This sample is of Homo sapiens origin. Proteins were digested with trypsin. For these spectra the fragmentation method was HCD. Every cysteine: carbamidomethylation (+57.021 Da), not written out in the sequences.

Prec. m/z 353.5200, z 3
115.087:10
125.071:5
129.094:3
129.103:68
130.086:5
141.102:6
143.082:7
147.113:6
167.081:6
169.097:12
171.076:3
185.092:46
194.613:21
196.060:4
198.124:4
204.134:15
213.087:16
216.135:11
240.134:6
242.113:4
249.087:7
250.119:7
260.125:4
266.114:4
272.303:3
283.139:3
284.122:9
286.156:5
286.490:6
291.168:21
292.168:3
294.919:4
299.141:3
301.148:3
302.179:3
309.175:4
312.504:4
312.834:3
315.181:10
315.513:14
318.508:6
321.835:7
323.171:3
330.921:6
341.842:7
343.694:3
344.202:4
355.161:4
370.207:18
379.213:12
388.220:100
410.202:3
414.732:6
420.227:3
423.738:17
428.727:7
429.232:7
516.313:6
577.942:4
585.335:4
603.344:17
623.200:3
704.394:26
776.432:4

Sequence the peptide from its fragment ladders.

The precursor ion (m/z 353.5200, charge 3+) has a neutral mass of 1057.538 Da.

Reading from the C-terminal end, the y series starts at water plus a proton (19.018):
y1 147.113: +128.095 = K
y2 204.134: +57.021 = G
y3 291.168: +87.034 = S
y4 388.220: +97.052 = P
y5 516.313: +128.093 = K
y6 603.344: +87.031 = S
y7 704.394: +101.050 = T
What is left from the last y ion to MH+: 354.15 = a stretch of undetermined residues

b ions read from the N-terminal end; the starting point is a proton (1.007):
b2 213.087: +212.080 = a gap that may be D + P (this step gives no order)
b3 284.122: +71.035 = A
b4 355.161: +71.039 = A

So far the sequence reads [212.080 Da]AATSKPSGK, with masses in place of the unread parts.

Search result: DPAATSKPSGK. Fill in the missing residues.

Gap 212.080 -> DP (212.080)
Its calculated mass is 1057.540 Da, and the precursor gives 1057.538.

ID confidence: very strong, 99%
Matched peaks: AA-CO internal 115.09, y1-H2O 129.10, y1-NH3 130.09, PA-CO internal 141.10, AA internal 143.08, y1 147.11, PA internal 169.10, a2 185.09, y4 2+ 194.61, SK-H2O internal 198.12, y2 204.13, b2 213.09, SK internal 216.14, PAA internal 240.13, PSG internal 242.11, ATS internal 260.13, b3-H2O 266.11, b3 284.12, y3 291.17, y6 2+ 302.18, y10 3+ 315.18, y7-H2O 2+ 343.69, b4 355.16, y4-H2O 370.21, y8-H2O 2+ 379.21, y4 388.22, y9-H2O 2+ 414.73, y9 2+ 423.74, y5 516.31, y6-H2O 585.34, y6 603.34, y7 704.39